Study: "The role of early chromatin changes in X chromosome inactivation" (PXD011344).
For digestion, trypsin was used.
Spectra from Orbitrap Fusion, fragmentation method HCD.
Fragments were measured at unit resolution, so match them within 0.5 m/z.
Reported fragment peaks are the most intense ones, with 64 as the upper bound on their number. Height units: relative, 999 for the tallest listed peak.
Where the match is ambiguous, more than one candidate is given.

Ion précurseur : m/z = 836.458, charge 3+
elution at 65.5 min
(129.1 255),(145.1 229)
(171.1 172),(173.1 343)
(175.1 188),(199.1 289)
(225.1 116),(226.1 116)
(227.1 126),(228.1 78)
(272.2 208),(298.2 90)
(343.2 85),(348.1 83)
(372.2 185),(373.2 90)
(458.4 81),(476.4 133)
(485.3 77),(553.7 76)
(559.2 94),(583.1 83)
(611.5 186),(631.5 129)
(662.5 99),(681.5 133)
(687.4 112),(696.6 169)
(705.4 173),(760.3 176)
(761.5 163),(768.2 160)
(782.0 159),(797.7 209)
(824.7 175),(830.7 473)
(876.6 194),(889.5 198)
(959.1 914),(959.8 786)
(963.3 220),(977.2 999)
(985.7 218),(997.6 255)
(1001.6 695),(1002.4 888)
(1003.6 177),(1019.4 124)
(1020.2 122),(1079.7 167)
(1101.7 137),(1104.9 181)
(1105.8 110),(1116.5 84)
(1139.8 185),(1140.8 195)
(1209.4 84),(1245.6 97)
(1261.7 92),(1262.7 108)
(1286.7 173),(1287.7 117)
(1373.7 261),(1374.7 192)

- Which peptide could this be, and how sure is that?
  ARPQASLTATHSSTLAEEVVGLLR
Match confidence: secure, 99%

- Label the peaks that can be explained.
  175.1 y_1+ | 227.1 b_4++ | 458.4 y_4+ | 611.5 b_12++ or b_6+ | 687.4 y_13++ | 705.4 b_14++ | 797.7 b_16++ or y_15-H2O++ | 830.7 parent-H2O+++ | 985.7 y_9+ | 997.6 b_10+ | 1101.7 b_22-H2O++ | 1116.5 b_11-H2O+ | 1140.8 y_22++ | 1286.7 y_12+ | 1287.7 y_12+ iso1 | 1373.7 y_13+ | 1374.7 y_13+ iso1

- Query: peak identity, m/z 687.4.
  Peak m/z 687.4 -> y_13++: the last 13 residues (SSTLAEEVVGLLR), charge 2+.